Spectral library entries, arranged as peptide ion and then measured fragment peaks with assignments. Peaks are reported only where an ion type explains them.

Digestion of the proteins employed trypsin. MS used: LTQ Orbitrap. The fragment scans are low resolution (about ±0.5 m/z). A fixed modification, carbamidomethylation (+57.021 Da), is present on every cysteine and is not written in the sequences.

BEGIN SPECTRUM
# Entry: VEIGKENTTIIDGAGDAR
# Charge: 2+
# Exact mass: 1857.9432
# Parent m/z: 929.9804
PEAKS
- 418.1 (4) y4+,
- 546.2 (100) y6+,
- 547.2 (22) y6+ 13C,
- 638.3 (5) b6-H2O+,
- 656.3 (8) b6+,
- 661.3 (25) y7+,
- 662.3 (5) y7+ 13C,
- 730.8 (4) y14++,
- 759.3 (11) y15++,
- 770.3 (5) b7+,
- 774.2 (26) y8+,
- 775.3 (10) y8+ 13C,
- 815.8 (36) y16++,
- 887.4 (9) y9+,
- 888.5 (5) y9+ 13C,
- 921.2 (37) prec-H2O++,
- 972.3 (8) b9+,
- 973.4 (4) b9+ 13C,
- 988.4 (15) y10+,
- 989.4 (5) y10+ 13C,
- 1067.3 (4) b10-H2O+,
- 1089.4 (7) y11+,
- 1090.5 (4) y11+ 13C,
- 1198.5 (9) b11+,
- 1199.5 (8) b11+ 13C,
- 1203.5 (14) y12+,
- 1204.4 (9) y12+ 13C,
- 1295.5 (5) b12-H2O+,
- 1296.4 (7) b12-NH3+,
- 1297.4 (5) b12-NH3+ 13C,
- 1313.4 (68) b12+,
- 1314.3 (49) b12+ 13C,
- 1332.5 (20) y13+,
- 1333.5 (12) y13+ 13C,
- 1613.4 (44) b16+,
- 1614.4 (34) b16+ 13C
END SPECTRUM
Match confidence: 99%

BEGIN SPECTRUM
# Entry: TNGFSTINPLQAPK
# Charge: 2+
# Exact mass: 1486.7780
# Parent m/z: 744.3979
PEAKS
- 244.1 (7) y2+,
- 315.1 (15) y3+,
- 392.1 (7) a4+,
- 420.0 (15) b4+,
- 443.2 (6) y4+,
- 590.2 (6) b6-H2O+,
- 636.7 (8) y12++,
- 653.2 (28) y6+,
- 654.2 (10) y6+ 13C,
- 703.1 (17) b7-H2O+,
- 704.1 (33) b7-NH3+,
- 705.1 (8) b7-NH3+ 13C,
- 721.1 (31) b7+,
- 735.5 (64) prec-H2O++,
- 767.2 (100) y7+,
- 768.3 (42) y7+ 13C,
- 817.2 (5) b8-H2O+,
- 818.2 (12) b8-NH3+,
- 835.1 (9) b8+,
- 880.3 (25) y8+,
- 881.3 (10) y8+ 13C,
- 981.3 (19) y9+,
- 982.4 (9) y9+ 13C,
- 1068.4 (37) y10+,
- 1069.3 (20) y10+ 13C,
- 1155.3 (5) b11-H2O+,
- 1156.2 (9) b11-NH3+,
- 1173.2 (15) b11+,
- 1174.1 (10) b11+ 13C,
- 1215.5 (7) y11+,
- 1226.3 (5) b12-H2O+,
- 1227.3 (9) b12-NH3+,
- 1244.3 (14) b12+,
- 1245.3 (8) b12+ 13C,
- 1272.3 (7) y12+
END SPECTRUM
Match confidence: 99%

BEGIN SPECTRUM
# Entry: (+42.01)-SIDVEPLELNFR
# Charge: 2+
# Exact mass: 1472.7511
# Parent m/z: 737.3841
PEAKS
- 322.2 (5) y2+,
- 358.0 (17) b3+,
- 436.3 (19) y3+,
- 457.1 (36) b4+,
- 458.2 (7) b4+ 13C,
- 549.4 (23) y4+,
- 550.5 (6) y4+ 13C,
- 586.2 (67) b5+,
- 587.3 (4) b5+ 13C,
- 672.8 (4) y11++,
- 888.6 (100) y7+,
- 889.6 (46) y7+ 13C,
- 925.3 (23) b8+,
- 926.4 (10) b8+ 13C,
- 1017.5 (54) y8+,
- 1018.5 (22) y8+ 13C,
- 1116.5 (3) y9+,
- 1299.7 (3) b11+
END SPECTRUM
Match confidence: 99%